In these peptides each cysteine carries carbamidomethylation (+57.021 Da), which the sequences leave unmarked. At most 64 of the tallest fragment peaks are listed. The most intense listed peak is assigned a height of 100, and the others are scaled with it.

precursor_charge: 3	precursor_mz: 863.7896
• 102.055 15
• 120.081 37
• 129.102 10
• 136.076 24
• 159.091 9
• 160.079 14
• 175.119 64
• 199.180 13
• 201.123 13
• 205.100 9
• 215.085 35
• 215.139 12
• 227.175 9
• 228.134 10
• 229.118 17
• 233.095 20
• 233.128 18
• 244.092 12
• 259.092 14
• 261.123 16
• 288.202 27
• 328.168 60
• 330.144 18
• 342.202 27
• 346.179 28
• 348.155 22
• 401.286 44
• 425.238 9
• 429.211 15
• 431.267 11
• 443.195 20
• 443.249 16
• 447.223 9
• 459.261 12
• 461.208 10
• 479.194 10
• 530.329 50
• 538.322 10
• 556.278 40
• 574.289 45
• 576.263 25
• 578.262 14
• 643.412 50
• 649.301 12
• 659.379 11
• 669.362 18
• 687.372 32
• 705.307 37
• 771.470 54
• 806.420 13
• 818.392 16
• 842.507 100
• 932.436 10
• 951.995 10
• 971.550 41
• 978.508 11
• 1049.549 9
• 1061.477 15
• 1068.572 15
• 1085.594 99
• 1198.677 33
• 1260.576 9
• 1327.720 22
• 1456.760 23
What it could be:
1. MTLIDIPYSVEELNT[+27.9949]AQLELIR	90%
Modifications: formylation on T15
Calculated mass: 2588.3408 Da
Error: +2.4 ppm
Matched intensity: 83%
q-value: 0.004
Residues the ladder does not order: M1-T2, P7-V10
Annotated peaks: 175.119 y1 | 288.202 y2 | 401.286 y3 | 530.329 y4 | 643.412 y5 | 771.470 y6 | 842.507 y7 | 971.550 y8 | 1085.594 y9 | 1198.677 y10 | 1327.720 y11 | 1456.760 y12 | 951.995 y16++ | 233.095 b2 | 346.179 b3 | 459.261 b4 | 574.289 b5 | 687.372 b6 | 1068.572 y9-NH3 | 215.085 b2-H2O | 328.168 b3-H2O | 556.278 b5-H2O | 669.362 b6-H2O | 205.100 a2 | 431.267 a4 | 659.379 a6 | 199.180 LI-CO internal | 201.123 ID-CO internal | 215.139 TL internal | 227.175 LI internal | 228.134 LN internal | 229.118 ID internal | 233.128 PY-CO internal | 244.092 NT[+27.9949] internal | 259.092 EE internal | 261.123 PY internal | 330.144 PYS-H2O internal | 342.202 LID internal | 348.155 PYS internal | 443.249 TLID internal | 447.223 PYSV internal | 576.263 PYSVE internal | 705.307 PYSVEE internal | 102.055 imm(E) | 136.076 imm(Y)

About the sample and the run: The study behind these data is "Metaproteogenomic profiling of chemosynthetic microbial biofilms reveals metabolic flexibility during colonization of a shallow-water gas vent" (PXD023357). Sample details: organism: microbial mat metagenome (Epsilon- and Gammaproteobacteria); material: filamentous microbial biofilm; setting: shallow-water marine gas vent, about 3 m depth; extract: total protein, Laemmli buffer and urea, in-gel trypsin digest; method: label-free nanoLC-MS/MS, C18, Q Exactive HF, data-dependent acquisition. Peptides were generated by digestion with trypsin.